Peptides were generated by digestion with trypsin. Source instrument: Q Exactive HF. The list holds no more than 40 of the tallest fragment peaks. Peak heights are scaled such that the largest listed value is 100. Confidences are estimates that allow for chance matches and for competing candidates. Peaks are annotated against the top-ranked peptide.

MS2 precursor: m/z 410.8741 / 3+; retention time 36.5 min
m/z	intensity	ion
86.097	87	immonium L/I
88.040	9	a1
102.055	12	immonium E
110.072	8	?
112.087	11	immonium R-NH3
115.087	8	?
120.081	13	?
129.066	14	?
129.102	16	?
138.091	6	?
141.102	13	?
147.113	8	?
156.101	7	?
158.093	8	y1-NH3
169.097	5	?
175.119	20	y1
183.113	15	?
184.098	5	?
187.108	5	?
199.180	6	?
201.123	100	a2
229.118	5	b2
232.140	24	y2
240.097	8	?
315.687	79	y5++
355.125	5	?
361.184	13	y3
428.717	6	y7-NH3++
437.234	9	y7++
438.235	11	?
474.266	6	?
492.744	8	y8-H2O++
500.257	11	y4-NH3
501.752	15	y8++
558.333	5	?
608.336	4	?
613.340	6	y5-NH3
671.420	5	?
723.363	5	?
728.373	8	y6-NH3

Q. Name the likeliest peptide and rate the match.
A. DLEQDIREGR
Match confidence: 99%
Not ruled out: nothing close

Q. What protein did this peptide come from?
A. Two-component system, NtrC family, nitrogen regulation response regulator NtrX (SAMN04488557_4015, A0A1I7NWG6, Hyphomicrobium facile), residues 282 to 291.